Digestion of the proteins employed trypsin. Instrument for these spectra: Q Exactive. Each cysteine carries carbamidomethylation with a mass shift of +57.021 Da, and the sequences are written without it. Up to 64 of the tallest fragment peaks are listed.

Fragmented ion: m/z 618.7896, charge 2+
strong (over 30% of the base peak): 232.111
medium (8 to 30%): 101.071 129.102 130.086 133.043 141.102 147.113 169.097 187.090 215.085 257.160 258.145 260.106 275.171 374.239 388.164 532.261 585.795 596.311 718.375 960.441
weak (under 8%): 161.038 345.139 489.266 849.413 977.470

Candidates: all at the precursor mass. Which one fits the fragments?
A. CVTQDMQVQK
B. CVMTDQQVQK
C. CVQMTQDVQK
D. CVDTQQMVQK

Candidate C. Matching b and y ions: 5 for A, 5 for B, 9 for C and 5 for D.

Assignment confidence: confident
Annotation:
101.071: imm. Q
129.102: y1-18
130.086: y1-17
133.043: a1
147.113: y1
232.111: a2
257.160: y2-18
258.145: y2-17
260.106: b2
275.171: y2
345.139: internal-TQD
374.239: y3
388.164: b3
489.266: y4
718.375: y6
849.413: y7
960.441: y8-17
977.470: y8